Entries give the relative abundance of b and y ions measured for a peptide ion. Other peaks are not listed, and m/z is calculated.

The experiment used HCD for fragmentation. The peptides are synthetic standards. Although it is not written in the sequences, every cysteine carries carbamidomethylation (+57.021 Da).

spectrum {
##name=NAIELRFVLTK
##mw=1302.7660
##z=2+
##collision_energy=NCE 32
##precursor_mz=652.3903
ProductMz	Int.	label
147.113	599	y1
186.087	739	b2
248.160	999	y2
299.171	400	b3
349.203	40	b6++
361.245	370	y3
422.737	80	b7++
428.214	90	b4
438.787	50	y7++
460.313	50	y4
472.272	50	b8++
503.308	30	y8++
528.814	40	b9++
559.850	370	y9++
579.338	40	b10++
595.369	210	y10++
607.381	50	y5
697.399	130	b6
763.482	100	y6
844.468	180	b7
876.567	320	y7
943.536	559	b8
1005.609	729	y8
1056.620	769	b9
1118.693	440	y9
1157.668	270	b10
1189.730	40	y10
}

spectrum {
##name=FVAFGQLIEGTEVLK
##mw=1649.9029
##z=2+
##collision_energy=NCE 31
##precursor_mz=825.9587
ProductMz	Int.	label
147.113	210	y1
247.144	999	b2
260.197	190	y2
318.181	629	b3
359.265	110	y3
465.250	40	b4
488.308	100	y4
522.271	30	b5
589.356	70	y5
646.377	460	y6
650.330	60	b6
763.414	80	b7
775.420	619	y7
876.498	30	b8
888.504	709	y8
1001.588	490	y9
1129.646	120	y10
1186.668	749	y11
1333.736	330	y12
1404.773	440	y13
}

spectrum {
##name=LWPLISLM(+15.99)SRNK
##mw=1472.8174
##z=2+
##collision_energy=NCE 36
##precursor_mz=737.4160
ProductMz	Int.	label
147.113	110	y1
300.171	452	b2
397.223	96	b3
482.766	205	y8++
504.289	68	y4
539.308	96	y9++
587.834	725	y10++
651.324	123	y5
764.408	110	y6
851.440	999	y7
964.524	602	y8
1077.609	329	y9
1174.661	547	y10
}

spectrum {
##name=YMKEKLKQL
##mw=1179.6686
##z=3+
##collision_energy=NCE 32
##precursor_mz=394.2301
ProductMz	Int.	label
132.102	845	y1
260.160	250	y2
295.111	173	b2
315.221	38	y5++
388.255	999	y3
423.206	77	b3
443.790	788	y7++
461.265	192	b7++
501.340	230	y4
509.310	845	y8++
525.294	77	b8++
552.249	269	b4
629.434	384	y5
680.344	58	b5
758.477	788	y6
793.428	96	b6
886.572	250	y7
}

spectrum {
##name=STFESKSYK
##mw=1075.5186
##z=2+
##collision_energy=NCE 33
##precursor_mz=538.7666
ProductMz	Int.	label
147.113	440	y1
189.087	460	b2
310.176	130	y2
336.155	40	b3
397.208	370	y3
444.727	549	y7++
465.198	50	b4
495.251	220	y8++
525.303	110	y4
612.335	809	y5
741.378	739	y6
767.357	80	b7
888.446	999	y7
}

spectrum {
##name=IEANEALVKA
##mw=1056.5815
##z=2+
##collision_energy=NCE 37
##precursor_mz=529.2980
ProductMz	Int.	label
218.150	779	y2
243.134	999	b2
314.171	240	b3
317.218	300	y3
428.214	330	b4
430.302	180	y4
501.340	240	y5
557.257	70	b5
628.294	230	b6
630.382	100	y6
744.425	190	y7
815.462	669	y8
944.505	380	y9
}

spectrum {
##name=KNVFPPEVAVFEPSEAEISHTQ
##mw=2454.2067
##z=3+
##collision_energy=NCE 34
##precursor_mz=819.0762
ProductMz	Int.	label
147.076	999	y1
248.124	170	y2
342.197	100	b6++
385.183	529	y3
406.719	120	b7++
456.253	300	b8++
472.215	529	y4
489.282	569	b4
491.771	390	b9++
549.757	460	y10++
585.299	280	y5
586.335	120	b5
714.342	350	y6
785.379	270	y7
812.430	659	b7
911.499	360	b8
914.421	130	y8
982.536	799	b9
1001.453	270	y9
1081.604	410	b10
1098.506	929	y10
1357.715	90	b12
1374.617	90	y12
}